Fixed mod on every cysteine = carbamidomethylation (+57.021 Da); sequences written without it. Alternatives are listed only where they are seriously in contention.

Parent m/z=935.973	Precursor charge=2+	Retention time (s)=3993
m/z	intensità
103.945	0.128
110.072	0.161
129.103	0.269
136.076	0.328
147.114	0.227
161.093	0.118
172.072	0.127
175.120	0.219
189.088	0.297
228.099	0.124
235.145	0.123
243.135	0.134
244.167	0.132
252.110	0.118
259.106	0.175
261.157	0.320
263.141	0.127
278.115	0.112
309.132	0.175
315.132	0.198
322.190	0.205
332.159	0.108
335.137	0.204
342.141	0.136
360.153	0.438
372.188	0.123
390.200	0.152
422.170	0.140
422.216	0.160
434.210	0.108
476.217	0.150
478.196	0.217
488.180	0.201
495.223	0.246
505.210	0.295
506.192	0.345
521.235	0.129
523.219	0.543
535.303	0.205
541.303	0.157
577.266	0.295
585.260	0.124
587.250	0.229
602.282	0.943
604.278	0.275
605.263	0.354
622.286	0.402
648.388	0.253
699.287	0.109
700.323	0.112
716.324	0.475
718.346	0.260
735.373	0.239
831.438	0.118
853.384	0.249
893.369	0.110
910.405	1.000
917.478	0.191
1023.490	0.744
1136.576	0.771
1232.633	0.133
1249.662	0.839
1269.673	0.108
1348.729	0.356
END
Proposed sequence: TSGNYVIIIGHNPDENK (prob. 0.99)
Monoisotopic mass: 1869.9221 Da; Intensity explained: 78%; Protein's organism: Candida albicans; Neutral mass: 1869.931 Da
Explained peaks:
147.114 → y1 +K
261.157 → y2 +N
390.200 → y3 +E
602.282 → y5 +PD
716.324 → y6 +N
853.384 → y7 +H
910.405 → y8 +G
1023.490 → y9 +I
1136.576 → y10 +I
1249.662 → y11 +I
1348.729 → y12 +V
189.088 → b2 +TS
360.153 → b4 +GN
523.219 → b5 +Y
622.286 → b6 +V
735.373 → b7 +I
1269.673 → b12
129.103 → y1-H2O
372.188 → y3-H2O
585.260 → y5-NH3
1232.633 → y11-NH3
228.099 → b3-H2O
342.141 → b4-H2O
505.210 → b5-H2O
506.192 → b5-NH3
604.278 → b6-H2O
605.263 → b6-NH3
718.346 → b7-NH3
161.093 → a2
332.159 → a4
495.223 → a5
172.072 → int(GN)
235.145 → int(YV-CO)
252.110 → int(HN)
259.106 → int(SGN)
263.141 → int(YV)
278.115 → int(NY)
309.132 → int(GHN)
335.137 → int(GNY)
422.170 → int(SGNY)
422.216 → int(IGHN)
110.072 → immonium H
136.076 → immonium Y

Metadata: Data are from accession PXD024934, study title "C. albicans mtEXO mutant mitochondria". This sample is of Candida albicans origin. Recorded for this sample: material: isolated mitochondria; extract: FASP trypsin digest. The digesting enzyme was trypsin. Spectra were acquired by HCD fragmentation; the instrument was LTQ Orbitrap Elite.